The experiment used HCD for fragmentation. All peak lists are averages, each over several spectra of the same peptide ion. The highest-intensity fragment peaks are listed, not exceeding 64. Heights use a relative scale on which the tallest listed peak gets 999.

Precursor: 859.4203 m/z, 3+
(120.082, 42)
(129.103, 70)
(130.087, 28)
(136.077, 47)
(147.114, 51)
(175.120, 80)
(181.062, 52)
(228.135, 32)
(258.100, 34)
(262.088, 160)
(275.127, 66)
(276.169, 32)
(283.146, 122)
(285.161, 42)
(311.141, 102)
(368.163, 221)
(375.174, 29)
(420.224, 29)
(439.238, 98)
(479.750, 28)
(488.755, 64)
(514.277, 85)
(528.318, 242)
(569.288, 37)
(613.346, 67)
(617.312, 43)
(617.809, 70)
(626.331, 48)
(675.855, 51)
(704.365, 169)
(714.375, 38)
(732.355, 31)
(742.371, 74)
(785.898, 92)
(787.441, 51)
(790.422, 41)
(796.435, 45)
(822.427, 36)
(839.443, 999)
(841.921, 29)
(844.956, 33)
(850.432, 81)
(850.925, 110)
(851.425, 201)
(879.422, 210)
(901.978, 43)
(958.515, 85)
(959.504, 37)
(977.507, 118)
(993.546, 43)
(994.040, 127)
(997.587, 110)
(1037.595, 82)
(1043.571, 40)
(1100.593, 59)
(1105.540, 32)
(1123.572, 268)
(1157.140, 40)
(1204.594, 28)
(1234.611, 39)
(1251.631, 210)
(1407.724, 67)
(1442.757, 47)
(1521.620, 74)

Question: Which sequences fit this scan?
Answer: MANEEKRFYGVQFHPEVTHTR
ID confidence: confident

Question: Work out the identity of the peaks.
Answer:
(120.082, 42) [immonium F]
(129.103, 70) [unassigned]
(130.087, 28) [unassigned]
(136.077, 47) [immonium Y]
(147.114, 51) [unassigned]
(175.120, 80) [y1+]
(181.062, 52) [unassigned]
(228.135, 32) [internal VQ]
(258.100, 34) [unassigned]
(262.088, 160) [unassigned]
(275.127, 66) [unassigned]
(276.169, 32) [y2+]
(283.146, 122) [internal FY-CO]
(285.161, 42) [internal GVQ]
(311.141, 102) [internal FY]
(368.163, 221) [internal FYG]
(375.174, 29) [unassigned]
(420.224, 29) [y7++]
(439.238, 98) [internal VTHT]
(479.750, 28) [y8-H2O++]
(488.755, 64) [y8++]
(514.277, 85) [y4+]
(528.318, 242) [unassigned]
(569.288, 37) [unassigned]
(613.346, 67) [y5+]
(617.312, 43) [y10-H2O++]
(617.809, 70) [y10-NH3++]
(626.331, 48) [unassigned]
(675.855, 51) [y11++]
(704.365, 169) [y12++]
(714.375, 38) [unassigned]
(732.355, 31) [unassigned]
(742.371, 74) [unassigned]
(785.898, 92) [y13++]
(787.441, 51) [unassigned]
(790.422, 41) [unassigned]
(796.435, 45) [unassigned]
(822.427, 36) [unassigned]
(839.443, 999) [y7+]
(841.921, 29) [unassigned]
(844.956, 33) [unassigned]
(850.432, 81) [y14-H2O++]
(850.925, 110) [y14-NH3++]
(851.425, 201) [y14-NH3++ isotope]
(879.422, 210) [unassigned]
(901.978, 43) [unassigned]
(958.515, 85) [unassigned]
(959.504, 37) [unassigned]
(977.507, 118) [unassigned]
(993.546, 43) [unassigned]
(994.040, 127) [unassigned]
(997.587, 110) [unassigned]
(1037.595, 82) [unassigned]
(1043.571, 40) [unassigned]
(1100.593, 59) [unassigned]
(1105.540, 32) [unassigned]
(1123.572, 268) [y9+]
(1157.140, 40) [unassigned]
(1204.594, 28) [unassigned]
(1234.611, 39) [y10-NH3+]
(1251.631, 210) [y10+]
(1407.724, 67) [y12+]
(1442.757, 47) [unassigned]
(1521.620, 74) [unassigned]

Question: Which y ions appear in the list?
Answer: y1, y2, y4, y5, y7, y8, y9, y10, y11, y12 and y13.

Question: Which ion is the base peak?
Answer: For m/z 839.443, the assignment is y7+: the last 7 residues (PEVTHTR), charge 1+.

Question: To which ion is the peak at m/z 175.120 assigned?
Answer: The peak at m/z 175.120 is assigned to y1+, which represents the last residue (R), charge 1+.